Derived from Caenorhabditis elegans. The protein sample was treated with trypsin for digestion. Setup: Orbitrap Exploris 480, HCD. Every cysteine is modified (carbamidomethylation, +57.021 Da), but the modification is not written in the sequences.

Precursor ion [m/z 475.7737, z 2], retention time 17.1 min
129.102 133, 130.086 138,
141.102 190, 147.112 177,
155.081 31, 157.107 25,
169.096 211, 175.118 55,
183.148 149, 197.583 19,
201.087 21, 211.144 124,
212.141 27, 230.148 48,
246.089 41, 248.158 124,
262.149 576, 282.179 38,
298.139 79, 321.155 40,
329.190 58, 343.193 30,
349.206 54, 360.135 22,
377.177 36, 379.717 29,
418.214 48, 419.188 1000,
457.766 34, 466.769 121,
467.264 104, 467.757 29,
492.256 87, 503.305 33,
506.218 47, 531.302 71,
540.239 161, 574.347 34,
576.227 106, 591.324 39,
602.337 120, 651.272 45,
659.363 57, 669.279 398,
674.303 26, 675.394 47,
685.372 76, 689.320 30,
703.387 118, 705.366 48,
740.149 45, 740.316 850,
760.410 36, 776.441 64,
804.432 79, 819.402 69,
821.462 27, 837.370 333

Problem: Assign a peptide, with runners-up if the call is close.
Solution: RFNIATTK 99%

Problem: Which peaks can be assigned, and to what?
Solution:
129.102 y1-18
130.086 y1-17
147.112 y1
230.148 y2-18
248.158 y2
343.193 b6-18^2+
349.206 y3
418.214 b3
466.769 prec-18^2+
467.264 prec-17^2+
503.305 a4
531.302 b4
574.347 a5
602.337 b5
675.394 a6
685.372 b6-18
703.387 b6
776.441 a7
804.432 b7

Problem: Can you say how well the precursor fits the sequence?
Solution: The expected m/z is 475.7745, making the error -1.8 ppm.

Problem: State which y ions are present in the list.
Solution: y1, y2 and y3.

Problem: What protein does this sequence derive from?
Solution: Structural maintenance of chromosomes protein 1 (him-1, O01789), residues 539 to 546.